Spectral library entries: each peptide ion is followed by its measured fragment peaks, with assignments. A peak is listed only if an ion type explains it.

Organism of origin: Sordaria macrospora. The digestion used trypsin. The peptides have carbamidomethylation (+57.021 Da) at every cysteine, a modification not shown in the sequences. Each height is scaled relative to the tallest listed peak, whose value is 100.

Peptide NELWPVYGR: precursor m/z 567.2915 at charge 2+
86.0970 [20.3] "immonium L/I", 87.0558 [2.5] "a(1)", 102.0553 [4.1] "immonium E", 159.0918 [8.5] "immonium W"
175.1191 [3.0] "y(1)", 197.1279 [3.9] "int PV", 216.0974 [14.5] "a(2)", 226.0826 [9.4] "b(2)-H2O"
243.1333 [2.4] "int EL", 244.0923 [42.7] "b(2)", 296.1653 [3.1] "y(5)^2", 339.1659 [3.2] "b(3)-H2O"
340.1494 [4.6] "b(3)-NH3", 357.1765 [34.4] "b(3)", 378.1775 [3.2] "y(3)-NH3", 395.2012 [4.5] "y(3)"
494.2718 [2.7] "y(4)", 543.2548 [4.0] "b(4)", 591.3245 [100.0] "y(5)", 760.3759 [2.9] "y(6)-NH3"
777.4042 [40.3] "y(6)", 890.4891 [21.4] "y(7)"
How sure: 99%

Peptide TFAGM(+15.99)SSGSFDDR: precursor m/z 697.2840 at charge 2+
120.0804 [14.8] "immonium F", 175.1183 [20.0] "y(1)", 205.0626 [5.1] "int GM(+15.99)", 221.1273 [100.0] "a(2)"
249.1220 [48.9] "b(2)", 276.1001 [6.8] "int AGM(+15.99)", 290.1440 [31.2] "y(2)", 302.1494 [2.8] "b(3)-H2O"
320.1594 [7.5] "b(3)", 783.3172 [20.1] "y(7)", 853.3412 [5.4] "y(8)-NH3", 870.3530 [38.5] "y(8)"
953.3937 [3.0] "y(9)-CH4SO", 1010.4092 [10.4] "y(10)-CH4SO", 1074.4019 [9.2] "y(10)", 1145.4398 [4.0] "y(11)"
How sure: 90%